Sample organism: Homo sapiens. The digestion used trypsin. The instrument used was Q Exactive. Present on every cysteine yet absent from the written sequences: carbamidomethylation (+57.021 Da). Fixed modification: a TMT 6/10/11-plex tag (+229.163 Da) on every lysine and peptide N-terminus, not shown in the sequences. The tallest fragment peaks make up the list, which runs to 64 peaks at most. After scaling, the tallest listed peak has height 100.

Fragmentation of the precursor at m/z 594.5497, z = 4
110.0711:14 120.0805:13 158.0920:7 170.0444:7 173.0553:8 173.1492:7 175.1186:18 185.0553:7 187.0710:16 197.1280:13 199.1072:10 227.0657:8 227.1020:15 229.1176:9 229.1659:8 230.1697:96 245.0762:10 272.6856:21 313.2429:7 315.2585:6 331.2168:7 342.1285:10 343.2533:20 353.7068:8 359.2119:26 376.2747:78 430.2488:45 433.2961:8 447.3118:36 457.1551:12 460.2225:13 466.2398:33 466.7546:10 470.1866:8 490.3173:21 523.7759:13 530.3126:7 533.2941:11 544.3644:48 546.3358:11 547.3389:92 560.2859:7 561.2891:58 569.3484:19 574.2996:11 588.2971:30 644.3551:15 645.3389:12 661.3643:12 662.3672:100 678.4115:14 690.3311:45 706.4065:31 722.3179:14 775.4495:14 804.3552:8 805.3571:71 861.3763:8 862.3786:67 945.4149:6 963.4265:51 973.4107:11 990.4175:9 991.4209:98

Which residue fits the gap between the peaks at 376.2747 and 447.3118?
The two peaks differ by 71.0371; this matches alanine (A), residue mass 71.0371.

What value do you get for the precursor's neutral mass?
Evaluating 4 × (m/z − 1.00728) gives 2374.170 Da.

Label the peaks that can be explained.
230.1697: intact tag; 376.2747: y1; 544.3644: y3; 447.3118: y2; 706.4065: b4; 588.2971: b9^2; 272.6856: y3^2; 343.2533: b1; 569.3484: b3; 678.4115: a4; 110.0711: imm(H); 523.7759: b8^2; 457.1551: internal PEDD; 342.1285: internal PED; 466.7546: b6^2; 470.1866: internal PEGGE; 353.7068: b4^2; 315.2585: a1

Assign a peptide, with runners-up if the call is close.
LPEHPEGGEPEDDEAPAK
Confidence: 99%

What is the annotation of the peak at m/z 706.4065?
The ion at m/z 706.4065 is b4, corresponding to the first 4 residues (LPEH), charge 1+.